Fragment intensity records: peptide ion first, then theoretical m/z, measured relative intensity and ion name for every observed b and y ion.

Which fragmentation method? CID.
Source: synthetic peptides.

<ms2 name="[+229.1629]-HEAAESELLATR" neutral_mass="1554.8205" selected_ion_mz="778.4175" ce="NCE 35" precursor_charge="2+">
<mz>276.1666 347.2037 367.2291 427.7139 460.2878 492.2352 495.2667 496.2717 530.7853 548.7772 567.3088 573.3719 605.3193 638.3459 640.8378 691.3617 702.4145 767.3885 789.4465 854.4205 918.4891 983.4631 989.5262 1060.5634 1096.5472 1189.6060 1209.6312 1280.6685 1381.7161</mz>
<abundance>2 6 41 7 5 39 3 49 1 36 29 54 8 27 3 3 7 32 45 9 23 41 44 100 28 76 22 13 9</abundance>
<ion>"y2" "y3" "b1" "b6++" "y4" "b7++" "y9++" "b2" "y10++" "b8++" "b3" "y5" "b9++" "b4" "b10++" "b11++" "y6" "b5" "y7" "b6" "y8" "b7" "y9" "y10" "b8" "y11" "b9" "b10" "b11"</ion>
</ms2>

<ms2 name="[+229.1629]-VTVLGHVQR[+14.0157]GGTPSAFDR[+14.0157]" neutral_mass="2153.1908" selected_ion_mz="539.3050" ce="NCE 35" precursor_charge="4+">
<mz>189.1346 226.1186 304.1616 305.1532 329.2386 353.6796 407.2108 411.9258 418.7632 430.2863 430.9330 432.7141 440.2336 449.9401 451.2299 461.2249 468.2974 483.6227 485.9199 504.9271 515.9736 522.2671 529.3547 532.3267 544.9843 546.2833 568.6633 575.6445 609.2991 610.3126 617.3851 617.6862 642.4388 645.8958 656.0284 659.8467 674.4066 699.4603 706.3519 724.9304 728.3762 756.8870 773.4568 807.3995 813.4290 816.9728 836.5192 852.4913 864.4210 913.4870 921.4424 926.0256</mz>
<abundance>17 1 3 2 4 42 2 9 39 18 6 3 5 9 13 7 19 33 28 36 10 37 79 6 4 3 11 5 28 76 21 9 24 5 42 100 11 51 24 30 19 54 1 3 7 3 2 5 2 1 4 1</abundance>
<ion>"y1" "y3++" "y2" "y5++" "b1" "y6++" "y11+++" "b9+++" "b6++" "b2" "b10+++" "y8++" "y12+++" "b11+++" "y3" "y9++" "b7++" "b12+++" "y13+++" "y14+++" "b13+++" "y4" "b3" "b8++" "b14+++" "y10++" "b15+++" "y16+++" "y5" "y11++" "b9++" "b16+++" "b4" "b10++" "b17+++" "y12++" "b11++" "b5" "y6" "b12++" "y13++" "y14++" "b13++" "y7" "y15++" "b14++" "b6" "b15++" "y8" "y17++" "y9" "b16++"</ion>
</ms2>

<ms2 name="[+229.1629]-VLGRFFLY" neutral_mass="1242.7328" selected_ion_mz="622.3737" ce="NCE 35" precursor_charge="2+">
<mz>182.0812 295.1652 328.2263 329.2386 401.7605 442.3227 458.2580 475.2947 499.3441 531.8367 589.3021 655.4453 745.4032 802.4246 915.5087 949.5821 1062.6661</mz>
<abundance>4 18 52 49 12 25 2 64 11 100 1 8 3 33 79 17 9</abundance>
<ion>"y1" "y2" "b4++" "b1" "b5++" "b2" "y7++" "b6++" "b3" "b7++" "y4" "b4" "y5" "y6" "y7" "b6" "b7"</ion>
</ms2>

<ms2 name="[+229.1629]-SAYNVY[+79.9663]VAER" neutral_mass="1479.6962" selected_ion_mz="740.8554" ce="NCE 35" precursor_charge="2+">
<mz>304.1616 317.2022 359.1520 375.1987 388.2393 474.2671 551.3027 665.3456 717.2968 764.4140 816.3652 930.4081 1007.4437 1093.4714 1106.5121 1164.5085 1177.5492 1306.5918</mz>
<abundance>19 32 3 21 47 23 54 76 75 82 33 92 70 89 63 64 57 100</abundance>
<ion>"y2" "b1" "y5++" "y3" "b2" "y4" "b3" "b4" "y5" "b5" "y6" "y7" "b6" "y8" "b7" "y9" "b8" "b9"</ion>
</ms2>

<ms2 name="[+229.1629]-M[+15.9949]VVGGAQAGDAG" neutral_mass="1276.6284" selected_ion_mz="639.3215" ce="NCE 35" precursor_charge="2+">
<mz>319.1248 377.2056 390.1619 476.2740 518.2205 575.3424 589.2576 632.3639 689.3854 703.3005 760.4225 802.3690 888.4811 959.5182 1016.5396 1131.5665</mz>
<abundance>4 4 16 24 20 100 16 12 12 48 40 20 64 32 8 4</abundance>
<ion>"y4" "b1" "y5" "b2" "y6" "b3" "y7" "b4" "b5" "y9" "b6" "y10" "b7" "b8" "b9" "b10"</ion>
</ms2>

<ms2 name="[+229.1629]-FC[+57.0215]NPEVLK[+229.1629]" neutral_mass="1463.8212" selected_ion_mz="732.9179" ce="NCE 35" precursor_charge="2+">
<mz>359.2390 376.2757 377.2386 489.3598 537.2693 588.4282 651.3122 717.4708 748.3650 814.5236 877.4075 928.5665 976.4760 1088.5972 1089.5601</mz>
<abundance>2 49 31 46 30 38 82 7 5 100 39 22 38 37 50</abundance>
<ion>"y4++" "y1" "b1" "y2" "b2" "y3" "b3" "y4" "b4" "y5" "b5" "y6" "b6" "y7" "b7"</ion>
</ms2>

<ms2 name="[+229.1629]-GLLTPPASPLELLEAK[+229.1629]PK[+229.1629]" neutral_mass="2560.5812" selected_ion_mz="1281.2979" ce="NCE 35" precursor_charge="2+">
<mz>376.2757 400.2757 473.3285 513.3598 614.4075 711.4603 798.5104 830.5864 842.0265 877.5450 879.5501 901.6235 926.0714 966.5822 974.5978 1025.1216 1030.6661 1045.1373 1081.6637 1093.6637 1138.2057 1143.7501 1176.7190 1256.8342 1305.7616 1385.8768 1418.8456 1498.9609 1531.9297 1596.0137 1660.9723 1683.0457 1732.0094 1754.0828 1851.1355 1948.1884</mz>
<abundance>2 13 29 28 65 1 3 13 4 3 9 26 6 15 100 10 17 31 3 2 2 12 3 12 5 5 6 1 5 29 12 14 7 6 9 71</abundance>
<ion>"y1" "b2" "y2" "b3" "b4" "b5" "y10++" "y3" "y11++" "y12++" "b7" "y4" "y13++" "b8" "y14++" "y15++" "y5" "b16++" "y16++" "b17++" "y17++" "y6" "b10" "y7" "b11" "y8" "b12" "y9" "b13" "y10" "b14" "y11" "b15" "y12" "y13" "y14"</ion>
</ms2>

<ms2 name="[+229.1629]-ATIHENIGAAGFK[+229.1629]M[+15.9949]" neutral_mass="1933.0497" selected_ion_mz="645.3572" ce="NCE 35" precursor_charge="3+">
<mz>326.7026 335.6934 364.2041 391.2239 399.7227 402.2550 435.2413 448.2454 463.7520 504.7874 515.3391 520.2940 523.3112 533.2982 568.8167 577.3155 604.3353 632.8460 652.3979 670.3796 706.3802 710.3662 727.4010 781.4406 798.4381 869.4752 885.0092 895.4835 926.4967 1008.5676 1039.5808 1136.6261 1153.6237</mz>
<abundance>5 1 2 9 4 1 3 52 3 46 5 4 16 43 78 2 100 21 6 11 20 2 52 4 25 9 2 2 36 2 4 1 2</abundance>
<ion>"b4++" "y3++" "y4++" "b5++" "y5++" "b2" "y6++" "b6++" "y7++" "b7++" "b3" "y8++" "y2" "b8++" "b9++" "y9++" "b10++" "b11++" "b4" "y3" "b12++" "y11++" "y4" "b5" "y5" "y6" "b13++" "b6" "y7" "b7" "y8" "b9" "y9"</ion>
</ms2>

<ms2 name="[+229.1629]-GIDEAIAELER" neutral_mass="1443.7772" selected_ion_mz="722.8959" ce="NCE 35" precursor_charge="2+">
<mz>287.1917 400.2757 401.2269 417.2456 465.7482 515.3027 546.2882 617.3253 644.3453 715.3824 730.4094 801.4465 828.4664 899.5035 930.4891 1028.5461 1045.5160 1141.6302 1158.6001 1270.6729</mz>
<abundance>12 15 3 26 3 100 3 18 35 21 6 35 38 29 94 59 21 12 6 32</abundance>
<ion>"b1" "b2" "y7++" "y3" "y8++" "b3" "y4" "y5" "b4" "b5" "y6" "y7" "b6" "b7" "y8" "b8" "y9" "b9" "y10" "b10"</ion>
</ms2>

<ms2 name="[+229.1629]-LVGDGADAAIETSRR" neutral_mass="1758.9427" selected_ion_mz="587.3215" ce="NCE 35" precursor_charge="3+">
<mz>175.1190 260.1535 324.6748 343.2543 381.2169 416.7354 418.2521 442.3227 452.2540 499.3441 509.7674 519.2997 573.7968 614.3711 631.3102 648.3423 659.8209 671.3926 709.3552 742.4297 761.4265 793.4228 832.4636 857.4566 903.5007 928.4937 999.5308 1112.6149 1241.6575</mz>
<abundance>3 7 2 8 5 6 2 10 100 3 4 4 40 36 17 6 10 9 21 4 3 36 1 44 2 5 11 1 3</abundance>
<ion>"y1" "y4++" "y5++" "b1" "y6++" "y7++" "y3" "b2" "y8++" "b3" "y9++" "y4" "y11++" "b4" "y12++" "y5" "y13++" "b5" "y14++" "b6" "y6" "b14++" "y7" "b7" "y8" "b8" "b9" "b10" "b11"</ion>
</ms2>

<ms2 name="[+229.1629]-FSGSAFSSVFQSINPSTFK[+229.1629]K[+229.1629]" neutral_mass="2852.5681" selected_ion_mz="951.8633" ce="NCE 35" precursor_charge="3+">
<mz>367.2704 376.2757 377.2386 440.8047 464.2707 521.2921 534.8445 583.3709 608.3242 640.3923 679.3613 696.9344 733.5336 740.4504 804.4797 826.4297 878.0139 880.6021 913.4617 927.5481 971.0641 981.6497 1000.4937 1014.5801 1068.6818 1088.1144 1099.5621 1123.6329 1165.7345 1167.1489 1195.6597 1239.1757 1239.6571 1246.6306 1279.7775 1374.6891 1392.8615 1461.7212 1479.8936 1574.8052 1607.9521 1688.8481 1755.0205</mz>
<abundance>1 52 15 5 6 6 4 68 14 46 30 17 21 24 25 32 13 32 43 49 12 24 30 25 27 11 48 14 100 50 15 15 51 33 51 18 10 10 10 8 5 14 2</abundance>
<ion>"y2++" "y1" "b1" "y3++" "b2" "b3" "y5++" "y6++" "b4" "y7++" "b5" "y8++" "y2" "y9++" "y10++" "b6" "y11++" "y3" "b7" "y12++" "y13++" "y4" "b8" "y14++" "y5" "y15++" "b9" "y16++" "y6" "y17++" "y18++" "y19++" "b19++" "b10" "y7" "b11" "y8" "b12" "y9" "b13" "y10" "b14" "y11"</ion>
</ms2>

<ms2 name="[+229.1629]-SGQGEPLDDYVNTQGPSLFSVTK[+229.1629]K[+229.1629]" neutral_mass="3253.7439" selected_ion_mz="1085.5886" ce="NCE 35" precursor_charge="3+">
<mz>317.2022 374.2237 376.2757 417.7943 467.3285 502.2823 510.8445 559.3038 584.3787 640.9208 684.4368 688.3463 733.5336 761.4739 785.3991 825.5032 834.5813 876.0270 898.4832 933.0485 933.6497 982.5827 1013.5101 1020.6818 1064.1144 1121.6278 1128.5371 1167.7501 1179.1412 1235.6833 1280.8342 1284.2097 1291.6003 1348.7310 1367.8662 1377.2417 1390.6688 1440.2450 1441.2710 1464.9191 1469.7817 1504.7117 1521.9404 1605.7594 1649.9990 1733.8180 1751.0468 1790.8395 1865.0897 1974.9242</mz>
<abundance>2 2 8 2 4 10 5 3 6 4 1 68 37 26 4 23 32 26 9 15 32 10 44 37 100 28 48 34 5 1 8 57 26 3 7 4 44 18 6 21 6 19 40 9 5 16 3 13 5 1</abundance>
<ion>"b1" "b2" "y1" "y3++" "y4++" "b3" "y5++" "b4" "y6++" "y7++" "y8++" "b5" "y2" "y10++" "b6" "y11++" "y3" "y12++" "b7" "y13++" "y4" "y14++" "b8" "y5" "y15++" "y16++" "b9" "y6" "y17++" "y18++" "y7" "y19++" "b10" "y20++" "y8" "y21++" "b11" "b23++" "y22++" "y9" "y23++" "b12" "y10" "b13" "y11" "b14" "y12" "b15" "y13" "b17"</ion>
</ms2>

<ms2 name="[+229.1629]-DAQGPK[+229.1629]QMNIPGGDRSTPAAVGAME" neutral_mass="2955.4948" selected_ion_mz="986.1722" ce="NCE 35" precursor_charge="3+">
<mz>279.1009 345.1971 416.2343 506.2279 528.3161 544.2928 545.2715 577.2650 592.3454 601.3143 657.8657 698.3671 708.3328 714.8871 745.3549 771.4291 819.9555 848.4662 876.9770 933.4346 934.4905 951.4459 1012.5410 1055.6250 1089.5358 1106.5809 1155.1073 1178.6012 1183.6836 1190.6259 1204.5626 1207.1119 1226.1444 1261.5841 1271.1412 1275.6786 1304.1893 1306.6598 1314.7240 1318.6056 1339.7079 1405.2281 1415.6583 1428.7670 1528.7424 1541.8511 1642.7854 1773.8258 1867.9736</mz>
<abundance>1 11 3 3 6 6 3 1 11 5 15 3 3 100 5 90 3 4 4 6 47 4 4 4 25 5 1 6 4 12 4 4 34 3 1 26 12 21 1 4 25 3 44 3 1 8 4 1 1</abundance>
<ion>"y2" "b1" "b2" "y5" "b6++" "b3" "y11++" "y6" "b7++" "b4" "b8++" "b5" "y15++" "b9++" "y8" "b10++" "b11++" "b12++" "b13++" "y10" "b14++" "y19++" "b15++" "b6" "y11" "b17++" "b18++" "y21++" "b7" "b19++" "y12" "y22++" "b20++" "y13" "y23++" "b21++" "b22++" "y24++" "b8" "y14" "b23++" "b24++" "y15" "b9" "y16" "b10" "y17" "y18" "b14"</ion>
</ms2>